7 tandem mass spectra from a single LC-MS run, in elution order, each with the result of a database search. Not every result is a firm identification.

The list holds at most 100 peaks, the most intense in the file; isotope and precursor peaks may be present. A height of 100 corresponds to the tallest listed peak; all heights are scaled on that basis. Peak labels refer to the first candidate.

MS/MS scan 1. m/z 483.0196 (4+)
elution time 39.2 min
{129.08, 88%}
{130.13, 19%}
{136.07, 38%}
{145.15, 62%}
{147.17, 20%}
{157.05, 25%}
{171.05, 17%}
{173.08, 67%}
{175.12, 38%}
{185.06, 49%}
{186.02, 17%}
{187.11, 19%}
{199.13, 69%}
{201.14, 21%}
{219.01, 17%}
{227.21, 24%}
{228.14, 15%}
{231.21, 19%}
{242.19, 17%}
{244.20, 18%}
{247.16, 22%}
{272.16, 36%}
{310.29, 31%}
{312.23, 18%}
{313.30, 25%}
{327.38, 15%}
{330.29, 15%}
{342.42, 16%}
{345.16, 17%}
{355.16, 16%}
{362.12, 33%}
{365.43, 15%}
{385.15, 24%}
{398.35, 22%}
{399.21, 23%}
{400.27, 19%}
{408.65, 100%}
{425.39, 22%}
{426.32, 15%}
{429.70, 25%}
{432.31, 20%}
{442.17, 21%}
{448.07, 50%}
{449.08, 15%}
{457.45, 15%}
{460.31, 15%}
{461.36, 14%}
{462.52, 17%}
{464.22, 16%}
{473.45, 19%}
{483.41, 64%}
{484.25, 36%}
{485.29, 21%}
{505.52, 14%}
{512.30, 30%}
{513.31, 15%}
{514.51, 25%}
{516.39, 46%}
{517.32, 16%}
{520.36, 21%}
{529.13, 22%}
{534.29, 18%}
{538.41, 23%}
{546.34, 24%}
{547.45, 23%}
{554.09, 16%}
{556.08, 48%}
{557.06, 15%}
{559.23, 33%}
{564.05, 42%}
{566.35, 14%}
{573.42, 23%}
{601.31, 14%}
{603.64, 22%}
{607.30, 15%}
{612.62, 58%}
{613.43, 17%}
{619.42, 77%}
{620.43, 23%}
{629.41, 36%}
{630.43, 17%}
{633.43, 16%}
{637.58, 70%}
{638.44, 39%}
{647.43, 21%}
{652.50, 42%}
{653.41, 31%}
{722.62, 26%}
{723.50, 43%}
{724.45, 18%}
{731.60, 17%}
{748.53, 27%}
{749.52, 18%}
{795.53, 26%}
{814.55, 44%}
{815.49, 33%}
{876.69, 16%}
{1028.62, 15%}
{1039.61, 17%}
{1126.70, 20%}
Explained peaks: no assignments
Possible identities: unknown

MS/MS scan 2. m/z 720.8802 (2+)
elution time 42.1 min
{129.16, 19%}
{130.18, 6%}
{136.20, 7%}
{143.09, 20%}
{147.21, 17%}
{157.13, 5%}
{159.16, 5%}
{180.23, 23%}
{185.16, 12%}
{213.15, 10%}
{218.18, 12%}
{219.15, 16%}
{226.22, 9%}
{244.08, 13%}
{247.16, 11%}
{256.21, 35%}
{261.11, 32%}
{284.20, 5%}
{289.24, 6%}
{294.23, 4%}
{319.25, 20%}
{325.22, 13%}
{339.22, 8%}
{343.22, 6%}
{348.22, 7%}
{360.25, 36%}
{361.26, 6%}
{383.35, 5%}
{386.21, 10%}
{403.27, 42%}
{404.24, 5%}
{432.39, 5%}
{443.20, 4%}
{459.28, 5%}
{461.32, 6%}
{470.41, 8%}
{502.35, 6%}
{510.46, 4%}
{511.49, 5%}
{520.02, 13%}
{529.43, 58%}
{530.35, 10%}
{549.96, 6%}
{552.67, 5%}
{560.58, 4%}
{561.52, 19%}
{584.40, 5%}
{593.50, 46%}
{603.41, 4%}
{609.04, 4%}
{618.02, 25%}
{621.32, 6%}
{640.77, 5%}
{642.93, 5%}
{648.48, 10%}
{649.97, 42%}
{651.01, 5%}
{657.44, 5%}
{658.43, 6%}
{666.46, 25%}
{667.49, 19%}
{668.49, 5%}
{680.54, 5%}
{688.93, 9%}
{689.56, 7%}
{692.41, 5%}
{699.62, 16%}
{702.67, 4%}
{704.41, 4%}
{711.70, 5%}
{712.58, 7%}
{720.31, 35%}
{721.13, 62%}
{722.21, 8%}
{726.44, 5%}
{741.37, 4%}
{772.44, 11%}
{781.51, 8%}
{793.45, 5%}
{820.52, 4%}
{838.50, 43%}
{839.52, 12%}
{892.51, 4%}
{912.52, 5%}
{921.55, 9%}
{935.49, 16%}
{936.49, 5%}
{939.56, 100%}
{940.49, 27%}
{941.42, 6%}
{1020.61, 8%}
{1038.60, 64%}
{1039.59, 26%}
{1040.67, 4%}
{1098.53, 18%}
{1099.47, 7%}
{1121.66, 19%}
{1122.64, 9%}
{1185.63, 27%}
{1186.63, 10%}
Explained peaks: 129.16: y1-H2O, 143.09: b1, 147.21: y1, 218.18: y2, 256.21: b2, 319.25: y3, 386.21: b3-NH3, 403.27: b3, 404.24: b3 M+1, 432.39: y4, 470.41: y9++, 502.35: b4, 520.02: y10++, 529.43: y5, 530.35: y5 M+1, 593.50: y11++, 603.41: b5, 648.48: y6-H2O, 649.97: y12++, 666.46: y6, 781.51: y7, 820.52: y8-H2O, 838.50: y8, 839.52: y8 M+1, 912.52: b8, 921.55: y9-H2O, 939.56: y9, 940.49: y9 M+1, 1020.61: y10-H2O, 1038.60: y10, 1039.59: y10 M+1, 1122.64: b10, 1185.63: y11, 1186.63: y11 M+1
Possible identities:
#1 (+43.01)-VIM(+15.99)VTGDHPITAK (85%)
Precursor mass error: +1.1 ppm; Explained intensity: 53%; Bond coverage: 12 of 12; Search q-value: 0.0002

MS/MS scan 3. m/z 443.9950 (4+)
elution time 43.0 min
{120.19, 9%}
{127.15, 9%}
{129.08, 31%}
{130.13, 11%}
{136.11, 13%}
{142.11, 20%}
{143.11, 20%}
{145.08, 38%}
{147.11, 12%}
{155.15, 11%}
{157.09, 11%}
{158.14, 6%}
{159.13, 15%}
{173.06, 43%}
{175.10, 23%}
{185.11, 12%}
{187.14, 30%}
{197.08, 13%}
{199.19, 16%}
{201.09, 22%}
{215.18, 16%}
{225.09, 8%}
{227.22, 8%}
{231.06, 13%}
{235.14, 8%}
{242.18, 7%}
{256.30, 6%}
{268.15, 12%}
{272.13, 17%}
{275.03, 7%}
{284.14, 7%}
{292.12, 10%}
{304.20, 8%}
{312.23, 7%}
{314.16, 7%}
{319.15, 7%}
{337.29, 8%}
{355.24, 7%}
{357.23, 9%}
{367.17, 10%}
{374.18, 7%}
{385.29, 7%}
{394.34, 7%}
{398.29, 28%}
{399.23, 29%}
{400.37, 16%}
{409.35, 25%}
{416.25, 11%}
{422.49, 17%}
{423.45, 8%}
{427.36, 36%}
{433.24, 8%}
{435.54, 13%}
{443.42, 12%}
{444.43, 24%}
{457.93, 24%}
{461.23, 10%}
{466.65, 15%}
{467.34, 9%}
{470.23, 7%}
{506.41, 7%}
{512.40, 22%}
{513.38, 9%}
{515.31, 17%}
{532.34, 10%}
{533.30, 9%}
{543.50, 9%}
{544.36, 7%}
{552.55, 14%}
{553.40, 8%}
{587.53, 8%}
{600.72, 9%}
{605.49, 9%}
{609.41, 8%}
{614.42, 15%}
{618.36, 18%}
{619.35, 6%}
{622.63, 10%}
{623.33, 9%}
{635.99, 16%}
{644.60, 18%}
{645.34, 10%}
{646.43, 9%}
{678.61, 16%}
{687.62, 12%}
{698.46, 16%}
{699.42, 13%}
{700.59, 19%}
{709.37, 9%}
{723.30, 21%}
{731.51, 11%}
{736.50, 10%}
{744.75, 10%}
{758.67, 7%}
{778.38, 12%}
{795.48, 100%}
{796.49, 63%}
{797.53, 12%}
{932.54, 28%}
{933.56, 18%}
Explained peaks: 159.13: Imm-W, 175.10: y1, 187.14: a2, 215.18: b2, 312.23: y2, 357.23: b4, 399.23: y3, 512.40: y4, 513.38: y4 M+1, 552.55: y8++, 644.60: y10++, 698.46: y5, 731.51: b13++, 795.48: y6, 796.49: y6 M+1, 932.54: y7, 933.56: y7 M+1
Possible identities:
#1 ITAAEALK(+43.01)HPWISHR (60%)
#2 (+43.01)-ITAAEALKHPWISHR (25%)
The peaks do not settle the modification site.
Protein: Calcium/calmodulin-dependent protein kinase type II subunit alpha (Camk2a, P11798)

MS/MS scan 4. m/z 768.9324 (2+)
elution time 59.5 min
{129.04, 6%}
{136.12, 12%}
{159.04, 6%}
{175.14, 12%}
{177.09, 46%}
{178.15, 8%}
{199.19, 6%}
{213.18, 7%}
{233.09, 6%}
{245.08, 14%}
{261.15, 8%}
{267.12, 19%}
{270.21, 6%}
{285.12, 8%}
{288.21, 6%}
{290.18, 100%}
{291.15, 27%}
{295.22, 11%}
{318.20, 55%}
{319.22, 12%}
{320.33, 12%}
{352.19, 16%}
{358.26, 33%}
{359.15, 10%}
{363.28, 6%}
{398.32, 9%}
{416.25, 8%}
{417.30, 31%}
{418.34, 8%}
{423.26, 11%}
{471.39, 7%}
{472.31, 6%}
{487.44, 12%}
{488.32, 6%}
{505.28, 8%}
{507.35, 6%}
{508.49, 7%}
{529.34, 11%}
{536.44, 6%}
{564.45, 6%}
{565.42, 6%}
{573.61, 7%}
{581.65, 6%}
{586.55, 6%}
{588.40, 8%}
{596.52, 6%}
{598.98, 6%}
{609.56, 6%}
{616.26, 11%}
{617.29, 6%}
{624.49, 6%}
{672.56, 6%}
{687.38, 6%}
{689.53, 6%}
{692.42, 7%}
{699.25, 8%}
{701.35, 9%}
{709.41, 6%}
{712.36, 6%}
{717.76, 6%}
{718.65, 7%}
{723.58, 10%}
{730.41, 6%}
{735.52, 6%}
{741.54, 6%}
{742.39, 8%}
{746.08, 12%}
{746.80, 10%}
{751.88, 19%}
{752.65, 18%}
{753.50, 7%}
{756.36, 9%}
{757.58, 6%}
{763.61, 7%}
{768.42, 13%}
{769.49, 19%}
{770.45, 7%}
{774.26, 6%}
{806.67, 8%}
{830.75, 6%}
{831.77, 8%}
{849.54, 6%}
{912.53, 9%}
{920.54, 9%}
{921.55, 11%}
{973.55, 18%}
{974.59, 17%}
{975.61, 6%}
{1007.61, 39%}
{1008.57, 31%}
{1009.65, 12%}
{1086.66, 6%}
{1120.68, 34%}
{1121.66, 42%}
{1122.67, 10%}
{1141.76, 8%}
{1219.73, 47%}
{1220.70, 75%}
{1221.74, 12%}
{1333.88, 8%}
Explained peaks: 136.12: Imm-Y, 175.14: y1, 177.09: a1, 270.21: y2-H2O, 288.21: y2, 290.18: a2, 318.20: b2, 398.32: y3-H2O, 416.25: y3, 417.30: b3, 418.34: b3 M+1, 529.34: y4, 692.42: y5, 920.54: y7, 1007.61: y8, 1120.68: y9, 1121.66: b9, 1122.67: b9 M+1, 1219.73: y10
Possible identities:
#1 (+57.02)-FIVLSNNYLQIR (65%)

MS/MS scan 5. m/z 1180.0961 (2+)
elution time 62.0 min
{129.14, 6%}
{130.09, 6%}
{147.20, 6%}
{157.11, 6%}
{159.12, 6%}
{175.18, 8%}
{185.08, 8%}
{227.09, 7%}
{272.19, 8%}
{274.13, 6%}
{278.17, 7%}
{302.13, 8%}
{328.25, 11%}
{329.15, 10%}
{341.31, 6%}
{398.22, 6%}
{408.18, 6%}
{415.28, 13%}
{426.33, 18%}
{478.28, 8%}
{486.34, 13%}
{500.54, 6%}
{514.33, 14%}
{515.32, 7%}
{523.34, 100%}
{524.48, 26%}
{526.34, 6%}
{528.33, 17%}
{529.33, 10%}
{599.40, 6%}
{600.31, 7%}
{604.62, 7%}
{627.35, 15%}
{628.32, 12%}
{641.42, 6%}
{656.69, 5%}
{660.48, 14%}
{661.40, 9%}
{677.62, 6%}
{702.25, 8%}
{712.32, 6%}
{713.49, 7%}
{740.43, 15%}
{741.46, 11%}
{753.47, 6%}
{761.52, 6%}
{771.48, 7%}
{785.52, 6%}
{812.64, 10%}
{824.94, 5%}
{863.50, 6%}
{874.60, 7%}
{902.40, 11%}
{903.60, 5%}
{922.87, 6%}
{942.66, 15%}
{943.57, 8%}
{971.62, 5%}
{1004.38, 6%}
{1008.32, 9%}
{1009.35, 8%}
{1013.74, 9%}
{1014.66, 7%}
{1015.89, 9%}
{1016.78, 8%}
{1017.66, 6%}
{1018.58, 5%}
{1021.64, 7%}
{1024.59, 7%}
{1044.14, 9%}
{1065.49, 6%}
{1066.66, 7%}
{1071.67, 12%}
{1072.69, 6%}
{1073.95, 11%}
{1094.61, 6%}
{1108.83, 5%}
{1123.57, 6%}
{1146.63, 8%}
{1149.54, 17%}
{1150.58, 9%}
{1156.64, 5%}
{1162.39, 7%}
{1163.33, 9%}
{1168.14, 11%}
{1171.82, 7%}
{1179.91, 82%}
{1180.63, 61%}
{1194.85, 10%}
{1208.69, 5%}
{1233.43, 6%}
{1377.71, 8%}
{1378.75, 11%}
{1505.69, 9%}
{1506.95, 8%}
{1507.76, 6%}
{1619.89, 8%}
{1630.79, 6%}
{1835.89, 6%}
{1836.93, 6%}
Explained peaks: 157.11: y1-H2O, 159.12: Imm-W, 175.18: y1, 328.25: b3, 408.18: y4-H2O, 426.33: y4, 486.34: a4, 514.33: b4, 515.32: b4 M+1, 523.34: y5, 524.48: y5 M+1, 599.40: a5, 627.35: b5, 660.48: y6, 740.43: b6, 771.48: y7-H2O, 902.40: y8, 903.60: y8 M+1, 1073.95: y18++, 1123.57: y19++, 1146.63: y10, 1377.71: y12, 1619.89: y14, 1836.93: b15
Possible identities:
#1 LVDWIILQ(+0.98)C(+57.02)AEDIEHPPPGR (50%)
#2 LVDWIILQC(+57.02)AEDIEHPPPGR isolated at M+1 (45%)
Deamidation and a 13C precursor both add about 1 Da.

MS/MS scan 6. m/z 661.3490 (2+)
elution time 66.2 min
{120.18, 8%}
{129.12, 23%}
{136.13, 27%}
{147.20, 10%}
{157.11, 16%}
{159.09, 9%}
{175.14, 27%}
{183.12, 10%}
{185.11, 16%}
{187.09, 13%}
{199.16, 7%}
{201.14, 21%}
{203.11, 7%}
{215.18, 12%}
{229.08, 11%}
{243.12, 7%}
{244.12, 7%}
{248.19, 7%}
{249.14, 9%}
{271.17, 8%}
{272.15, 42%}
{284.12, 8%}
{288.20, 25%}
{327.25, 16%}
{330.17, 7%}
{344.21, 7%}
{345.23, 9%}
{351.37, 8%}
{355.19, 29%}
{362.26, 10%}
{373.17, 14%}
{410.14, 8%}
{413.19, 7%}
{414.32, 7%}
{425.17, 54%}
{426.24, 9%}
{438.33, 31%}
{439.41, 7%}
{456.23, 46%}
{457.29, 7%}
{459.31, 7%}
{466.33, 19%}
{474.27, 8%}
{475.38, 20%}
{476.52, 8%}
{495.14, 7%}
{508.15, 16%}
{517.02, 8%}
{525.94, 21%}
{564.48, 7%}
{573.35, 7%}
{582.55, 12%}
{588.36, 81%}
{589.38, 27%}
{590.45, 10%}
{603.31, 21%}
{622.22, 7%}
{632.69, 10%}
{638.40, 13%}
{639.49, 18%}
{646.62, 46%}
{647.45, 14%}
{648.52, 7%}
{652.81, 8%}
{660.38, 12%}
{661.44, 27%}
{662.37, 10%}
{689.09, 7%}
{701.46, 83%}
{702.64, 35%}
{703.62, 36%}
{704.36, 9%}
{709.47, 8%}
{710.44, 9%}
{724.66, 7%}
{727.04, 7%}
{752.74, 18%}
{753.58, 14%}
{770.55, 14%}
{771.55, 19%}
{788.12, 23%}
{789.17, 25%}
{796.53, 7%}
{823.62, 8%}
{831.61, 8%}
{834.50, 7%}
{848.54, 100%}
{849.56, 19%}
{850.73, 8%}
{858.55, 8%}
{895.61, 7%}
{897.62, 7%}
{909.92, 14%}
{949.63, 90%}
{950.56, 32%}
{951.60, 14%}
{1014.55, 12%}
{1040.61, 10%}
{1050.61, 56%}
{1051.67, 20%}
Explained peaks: 120.18: Imm-F, 136.13: Imm-Y, 157.11: y1-H2O, 159.09: b1, 175.14: y1, 271.17: y2-NH3, 272.15: b2, 288.20: y2, 345.23: a3, 351.37: y5++, 355.19: b3-H2O, 373.17: b3, 425.17: y3 or y6++, 456.23: b4-H2O, 457.29: b4-H2O M+1, 474.27: b4, 475.38: y7++, 525.94: y8++, 582.55: y9++, 588.36: y4, 589.38: y4 M+1, 603.31: b5-H2O, 701.46: y5, 702.64: y5 M+1, 848.54: y6, 849.56: y6 M+1, 949.63: y7, 950.56: y7 M+1, 1050.61: y8, 1051.67: y8 M+1
Possible identities:
#1 (+43.01)-DLTTFLYHLR (85%)
Precursor mass error: +0.6 ppm; Explained intensity: 53%; Bond coverage: 8 of 9; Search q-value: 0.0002; Protein: Solute carrier family 12 member 5 (Slc12a5, Q91V14)

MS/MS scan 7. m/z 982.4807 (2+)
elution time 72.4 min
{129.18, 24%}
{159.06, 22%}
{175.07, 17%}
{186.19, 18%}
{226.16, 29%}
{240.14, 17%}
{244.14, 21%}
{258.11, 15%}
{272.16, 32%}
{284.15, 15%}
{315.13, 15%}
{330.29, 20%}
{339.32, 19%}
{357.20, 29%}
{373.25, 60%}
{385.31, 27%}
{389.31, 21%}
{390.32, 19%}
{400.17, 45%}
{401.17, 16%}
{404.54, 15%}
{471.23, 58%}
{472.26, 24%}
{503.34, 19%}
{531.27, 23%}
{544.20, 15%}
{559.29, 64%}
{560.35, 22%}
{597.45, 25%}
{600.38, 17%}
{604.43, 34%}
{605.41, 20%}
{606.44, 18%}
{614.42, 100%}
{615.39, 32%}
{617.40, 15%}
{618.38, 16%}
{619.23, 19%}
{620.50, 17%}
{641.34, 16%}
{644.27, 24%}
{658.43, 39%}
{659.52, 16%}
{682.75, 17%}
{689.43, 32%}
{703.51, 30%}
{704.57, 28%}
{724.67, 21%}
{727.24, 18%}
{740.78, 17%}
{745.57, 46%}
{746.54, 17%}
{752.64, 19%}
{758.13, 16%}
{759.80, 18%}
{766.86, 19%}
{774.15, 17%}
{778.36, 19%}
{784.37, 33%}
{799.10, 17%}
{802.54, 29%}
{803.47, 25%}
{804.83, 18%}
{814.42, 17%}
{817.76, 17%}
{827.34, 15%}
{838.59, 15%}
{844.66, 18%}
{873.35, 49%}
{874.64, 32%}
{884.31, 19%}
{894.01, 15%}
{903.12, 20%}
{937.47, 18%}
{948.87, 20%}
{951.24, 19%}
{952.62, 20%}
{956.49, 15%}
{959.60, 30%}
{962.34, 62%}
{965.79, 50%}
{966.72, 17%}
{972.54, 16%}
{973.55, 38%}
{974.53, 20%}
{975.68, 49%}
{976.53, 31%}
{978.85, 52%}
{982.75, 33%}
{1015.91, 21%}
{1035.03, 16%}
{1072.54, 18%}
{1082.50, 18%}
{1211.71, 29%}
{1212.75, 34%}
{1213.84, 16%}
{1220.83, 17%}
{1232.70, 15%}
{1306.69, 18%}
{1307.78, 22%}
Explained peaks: 129.18: y1-H2O, 159.06: Imm-W, 240.14: b2-H2O, 373.25: b3, 389.31: y3, 531.27: a4, 559.29: b4, 560.35: b4 M+1, 614.42: y5, 615.39: y5 M+1, 658.43: b5, 659.52: b5 M+1, 703.51: y12++, 745.57: y6 or b6, 844.66: y7, 956.49: y8-NH3, 1072.54: y9, 1306.69: y11
Possible identities:
#1 (+43.01)-TIDWVSFVEVMPQNQK (90%)
Precursor mass error: -2.1 ppm; Explained intensity: 23%; Bond coverage: 7 of 15; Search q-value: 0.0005; Protein: ATP synthase peripheral stalk subunit d, mitochondrial (Atp5pd, Q9DCX2)

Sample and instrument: The sample was obtained from Mus musculus. Proteolysis was carried out with trypsin. MS2 spectra: HCD, acquired on Orbitrap Fusion ETD. The fragment scans are low resolution (about ±0.5 m/z).